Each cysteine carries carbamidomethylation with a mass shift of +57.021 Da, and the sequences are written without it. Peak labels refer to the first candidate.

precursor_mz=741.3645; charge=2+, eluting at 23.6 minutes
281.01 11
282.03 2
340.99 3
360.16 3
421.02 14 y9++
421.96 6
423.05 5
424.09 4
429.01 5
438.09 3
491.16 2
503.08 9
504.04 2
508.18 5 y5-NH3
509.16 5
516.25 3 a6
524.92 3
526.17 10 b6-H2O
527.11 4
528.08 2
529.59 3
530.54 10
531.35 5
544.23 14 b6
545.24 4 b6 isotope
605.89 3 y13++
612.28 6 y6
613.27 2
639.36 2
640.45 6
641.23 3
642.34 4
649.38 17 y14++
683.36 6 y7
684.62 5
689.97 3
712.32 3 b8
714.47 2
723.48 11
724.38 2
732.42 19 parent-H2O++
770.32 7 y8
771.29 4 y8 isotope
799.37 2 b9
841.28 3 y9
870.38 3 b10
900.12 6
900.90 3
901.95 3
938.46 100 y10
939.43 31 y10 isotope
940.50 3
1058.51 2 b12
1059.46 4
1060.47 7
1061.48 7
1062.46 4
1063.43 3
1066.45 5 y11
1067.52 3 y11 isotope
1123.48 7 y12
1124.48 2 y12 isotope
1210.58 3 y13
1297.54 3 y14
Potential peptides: {"IASSGQPASASTGGYK": "99%"}
Elemental formula: C62H100N18O24
Calculated mass: 1480.7158 Da
Mass error: -0.9 ppm
Bond coverage: 10 of 15
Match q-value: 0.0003

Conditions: Enzyme used for proteolysis: trypsin. Fragmentation mode: CID. Fragment m/z values are accurate only to about 0.5.